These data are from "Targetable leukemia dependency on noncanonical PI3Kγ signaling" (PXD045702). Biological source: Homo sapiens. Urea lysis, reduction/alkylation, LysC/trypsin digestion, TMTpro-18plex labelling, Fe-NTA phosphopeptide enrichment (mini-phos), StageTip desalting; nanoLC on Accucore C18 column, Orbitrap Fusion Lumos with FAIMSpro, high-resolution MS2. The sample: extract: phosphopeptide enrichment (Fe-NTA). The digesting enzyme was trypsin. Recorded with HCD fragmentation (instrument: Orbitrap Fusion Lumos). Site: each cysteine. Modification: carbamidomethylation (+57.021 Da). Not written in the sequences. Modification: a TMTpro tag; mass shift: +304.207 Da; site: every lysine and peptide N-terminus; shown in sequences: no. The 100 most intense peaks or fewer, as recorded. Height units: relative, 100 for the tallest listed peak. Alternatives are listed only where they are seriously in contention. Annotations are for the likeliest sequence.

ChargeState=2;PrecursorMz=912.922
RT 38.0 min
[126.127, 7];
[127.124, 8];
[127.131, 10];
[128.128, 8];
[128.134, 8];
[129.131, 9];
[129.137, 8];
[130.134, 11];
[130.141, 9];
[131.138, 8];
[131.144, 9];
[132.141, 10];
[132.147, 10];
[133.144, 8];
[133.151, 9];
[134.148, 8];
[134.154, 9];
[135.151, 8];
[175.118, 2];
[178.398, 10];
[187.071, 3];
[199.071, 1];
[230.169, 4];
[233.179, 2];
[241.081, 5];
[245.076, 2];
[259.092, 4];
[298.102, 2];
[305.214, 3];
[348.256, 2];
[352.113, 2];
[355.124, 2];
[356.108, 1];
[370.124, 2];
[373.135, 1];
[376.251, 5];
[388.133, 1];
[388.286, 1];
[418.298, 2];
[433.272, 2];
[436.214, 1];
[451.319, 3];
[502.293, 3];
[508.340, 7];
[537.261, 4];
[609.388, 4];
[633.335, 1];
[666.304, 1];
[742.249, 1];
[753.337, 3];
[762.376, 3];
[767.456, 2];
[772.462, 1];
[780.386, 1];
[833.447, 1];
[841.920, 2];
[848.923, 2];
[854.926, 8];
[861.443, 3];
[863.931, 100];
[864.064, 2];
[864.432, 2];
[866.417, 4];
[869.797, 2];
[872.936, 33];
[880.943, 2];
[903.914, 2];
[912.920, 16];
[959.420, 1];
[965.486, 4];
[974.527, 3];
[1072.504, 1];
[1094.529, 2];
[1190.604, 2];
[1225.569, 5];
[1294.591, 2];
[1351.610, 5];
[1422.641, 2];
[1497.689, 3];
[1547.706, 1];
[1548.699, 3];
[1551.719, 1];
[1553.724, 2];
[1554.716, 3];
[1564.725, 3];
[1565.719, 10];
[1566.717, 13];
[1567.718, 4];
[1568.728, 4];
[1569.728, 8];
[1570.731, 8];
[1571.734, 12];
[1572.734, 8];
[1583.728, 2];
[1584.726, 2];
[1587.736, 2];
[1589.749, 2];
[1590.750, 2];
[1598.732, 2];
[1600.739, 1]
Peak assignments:
175.118 → y1 +R
436.214 → y4 +SSS
537.261 → y5 +T
666.304 → y6 +E
753.337 → y7 +S
866.417 → y8 +L
965.486 → y9 +V
1094.529 → y10 +E
1225.569 → y11 +M
376.251 → b1 +A
433.272 → b2 +G
959.420 → b6
1072.504 → b7 +L
1294.591 → y12-H3PO4
1351.610 → y13-H3PO4
502.293 → b3-H3PO4
633.335 → b4-H3PO4
762.376 → b5-H3PO4
861.443 → b6-H3PO4
974.527 → b7-H3PO4
1190.604 → b9-H3PO4
348.256 → a1
863.931 → p-H3PO4^2+
903.914 → p-H2O^2+
912.920 → p^2+
305.214 → tag ion
126.127 → reporter ion
127.124 → reporter ion
127.131 → reporter ion
128.128 → reporter ion
128.134 → reporter ion
129.131 → reporter ion
129.137 → reporter ion
130.134 → reporter ion
130.141 → reporter ion
131.138 → reporter ion
131.144 → reporter ion
132.141 → reporter ion
132.147 → reporter ion
133.144 → reporter ion
133.151 → reporter ion
134.148 → reporter ion
134.154 → reporter ion
135.151 → reporter ion
864.432 → p-H3PO4^2+ M+1
Assignment: AGS(+79.97)MEVLSETSSSR (confidence 0.99)
PTMs: phosphorylation on S3; Chemical formula: C64[13C]7H123N18[15N]2O31PS; Monoisotopic mass: 1823.8297 Da; Explained intensity: 61%; Cleavages seen: 11 of 13